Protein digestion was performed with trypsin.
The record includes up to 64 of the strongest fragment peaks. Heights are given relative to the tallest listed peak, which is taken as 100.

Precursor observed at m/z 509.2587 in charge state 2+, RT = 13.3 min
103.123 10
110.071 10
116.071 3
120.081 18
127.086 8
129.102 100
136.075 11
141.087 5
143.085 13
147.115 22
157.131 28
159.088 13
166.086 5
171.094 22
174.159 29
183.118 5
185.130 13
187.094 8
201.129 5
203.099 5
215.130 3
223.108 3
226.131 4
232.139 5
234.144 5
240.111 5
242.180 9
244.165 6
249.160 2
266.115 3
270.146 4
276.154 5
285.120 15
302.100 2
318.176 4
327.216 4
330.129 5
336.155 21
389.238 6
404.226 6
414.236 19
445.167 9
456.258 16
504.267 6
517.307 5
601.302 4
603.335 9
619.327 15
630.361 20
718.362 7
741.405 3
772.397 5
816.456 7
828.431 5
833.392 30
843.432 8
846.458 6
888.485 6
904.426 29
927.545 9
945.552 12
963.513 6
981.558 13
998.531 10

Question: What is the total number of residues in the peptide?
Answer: Its length is 9 residues.

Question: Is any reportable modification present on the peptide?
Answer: The answer is no.

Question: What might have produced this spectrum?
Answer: LADDVDLEK
Certainty: 99%

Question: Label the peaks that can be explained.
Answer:
129.102  y1-18
147.115  y1
157.131  a2
185.130  b2
276.154  y2
302.100  internal-ADD
330.129  internal-DDV
389.238  y3
504.267  y4
603.335  y5
718.362  y6
833.392  y7
904.426  y8

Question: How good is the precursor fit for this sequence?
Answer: Calculated m/z: 509.2586; error: +0.2 ppm.

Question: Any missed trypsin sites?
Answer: No, none.